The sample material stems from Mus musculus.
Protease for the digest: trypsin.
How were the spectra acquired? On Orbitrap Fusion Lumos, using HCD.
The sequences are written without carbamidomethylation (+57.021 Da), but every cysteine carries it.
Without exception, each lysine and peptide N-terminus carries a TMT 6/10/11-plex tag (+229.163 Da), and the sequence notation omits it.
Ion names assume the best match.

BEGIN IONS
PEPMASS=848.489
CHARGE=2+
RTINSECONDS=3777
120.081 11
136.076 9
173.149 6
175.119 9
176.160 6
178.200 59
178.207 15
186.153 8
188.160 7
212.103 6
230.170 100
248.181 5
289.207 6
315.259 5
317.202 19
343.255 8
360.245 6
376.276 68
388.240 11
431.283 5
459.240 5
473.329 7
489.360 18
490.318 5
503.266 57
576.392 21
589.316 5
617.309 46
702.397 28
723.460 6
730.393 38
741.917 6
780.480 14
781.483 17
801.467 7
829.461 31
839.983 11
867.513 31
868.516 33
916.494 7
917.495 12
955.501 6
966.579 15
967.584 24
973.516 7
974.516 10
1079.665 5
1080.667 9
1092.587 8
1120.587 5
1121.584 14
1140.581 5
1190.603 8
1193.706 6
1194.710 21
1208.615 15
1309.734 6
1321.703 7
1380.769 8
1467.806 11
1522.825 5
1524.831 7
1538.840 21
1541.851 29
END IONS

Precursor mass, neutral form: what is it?
1694.963 Da, from (m/z − 1.00728) × 2.

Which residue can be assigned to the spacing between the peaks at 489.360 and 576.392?
Gap of 87.032 observed, consistent with residue mass 87.032 for serine (S).

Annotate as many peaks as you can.
120.08 is immonium F, 230.17 is intact tag, 289.21 is a(1), 317.20 is b(1), 360.25 is a(2), 376.28 is y(1), 388.24 is b(2), 489.36 is y(2), 503.27 is b(3), 576.39 is y(3), 589.32 is a(4), 617.31 is b(4), 702.40 is a(5), 723.46 is y(4), 730.39 is b(5), 780.48 is y(5), 801.47 is a(6), 829.46 is b(6), 867.51 is y(6), 868.52 is y(6)+i, 916.49 is b(7), 955.50 is b(8)-H2O, 966.58 is y(7), 973.52 is b(8), 1079.67 is y(8), 1092.59 is a(9), 1120.59 is b(9), 1193.71 is y(9)

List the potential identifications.
SADNLVSGFSLK - confident

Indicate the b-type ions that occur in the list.
b1, b2, b3, b4, b5, b6, b7, b8 and b9.

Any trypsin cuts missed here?
No, none.

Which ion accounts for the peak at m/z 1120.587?
The annotation at m/z 1120.587 is b(9), which stands for the first 9 residues (SADNLVSGF), charge 1+.